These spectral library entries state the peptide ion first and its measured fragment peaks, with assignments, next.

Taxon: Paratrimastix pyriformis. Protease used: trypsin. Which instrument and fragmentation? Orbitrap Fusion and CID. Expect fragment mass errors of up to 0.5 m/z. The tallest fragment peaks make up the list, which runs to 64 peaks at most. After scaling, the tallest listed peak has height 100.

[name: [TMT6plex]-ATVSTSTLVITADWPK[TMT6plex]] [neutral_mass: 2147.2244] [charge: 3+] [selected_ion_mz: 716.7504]
Ion m/z|rel_int|Annotation
330.3|7|y3++
358.3|8|y1-H2O
376.4|11|y1
401.3|7|
473.4|100|y2
474.3|25|y2 iso1
487.0|9|b8-H2O++
495.9|13|b8++
523.3|6|
538.4|9|
545.3|30|b9++
546.1|7|
565.4|13|
589.1|7|
602.1|48|b10++
608.2|7|
618.3|19|
622.1|17|
643.0|6|
643.9|14|
652.5|24|b11++
653.6|9|
658.1|12|
659.3|19|y3
660.5|10|y3 iso1
667.9|8|
670.4|6|
672.9|6|
678.0|6|y10-H2O++
679.3|75|b12-H2O++
683.0|19|
688.1|20|b12++
689.3|18|
695.4|7|
699.3|12|
701.2|6|
703.4|7|
705.1|38|
745.5|18|b13++
746.4|19|
772.4|7|
774.4|22|y4
775.4|9|y4 iso1
811.4|11|
816.8|14|
818.0|6|
830.5|9|
838.9|62|b14++
845.4|8|y5
866.0|10|
874.7|9|
878.3|9|
910.6|15|
931.0|7|
946.5|6|y6
987.3|12|
988.0|9|
990.5|10|b8
1075.6|39|
1076.6|9|
1089.7|11|b9
1090.8|8|b9 iso1
1203.0|7|
1490.9|6|
Certainty: confident